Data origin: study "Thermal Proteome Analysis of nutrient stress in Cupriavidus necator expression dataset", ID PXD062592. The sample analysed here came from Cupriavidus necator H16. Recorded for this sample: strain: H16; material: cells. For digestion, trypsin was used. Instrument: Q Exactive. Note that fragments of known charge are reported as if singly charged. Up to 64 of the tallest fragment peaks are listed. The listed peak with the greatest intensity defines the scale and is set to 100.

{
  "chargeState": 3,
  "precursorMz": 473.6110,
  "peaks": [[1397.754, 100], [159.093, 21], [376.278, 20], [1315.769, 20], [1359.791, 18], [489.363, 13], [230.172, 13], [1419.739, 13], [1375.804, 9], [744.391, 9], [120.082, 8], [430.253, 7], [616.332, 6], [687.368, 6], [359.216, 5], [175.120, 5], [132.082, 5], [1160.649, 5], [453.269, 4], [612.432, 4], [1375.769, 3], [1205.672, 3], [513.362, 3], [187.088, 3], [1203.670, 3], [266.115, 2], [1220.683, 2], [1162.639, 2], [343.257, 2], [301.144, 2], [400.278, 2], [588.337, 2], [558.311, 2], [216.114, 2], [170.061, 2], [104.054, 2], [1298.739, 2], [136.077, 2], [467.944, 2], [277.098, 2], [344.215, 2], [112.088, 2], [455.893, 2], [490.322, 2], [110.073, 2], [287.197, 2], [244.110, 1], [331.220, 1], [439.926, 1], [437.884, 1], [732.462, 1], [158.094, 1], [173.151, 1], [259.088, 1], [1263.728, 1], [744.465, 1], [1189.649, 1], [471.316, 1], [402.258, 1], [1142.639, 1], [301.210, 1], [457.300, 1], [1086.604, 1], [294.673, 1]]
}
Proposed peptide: (+229.16)-EAWAGWLK(+229.16) (0.99)
Modified residues: a TMT 6/10/11-plex tag on the N-terminus and a TMT 6/10/11-plex tag on K8 | Calculated mass: 1417.8124 Da | Share of listed intensity explained: 29% | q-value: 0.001 | Protein: Probable Fe(2+)-trafficking protein (H16_A2344, Q0K981) | Residues: 37-44 | Precursor neutral mass: 1417.811 Da
Matched peaks:
mz,ion
159.09,Imm-W
230.17,intact tag
331.22,a1
359.22,b1
376.28,y1
402.26,y5(2+)
430.25,b2
467.94,parent-NH3(3+)
489.36,y2
588.34,a3
616.33,b3
687.37,b4
732.46,y4
744.39,b5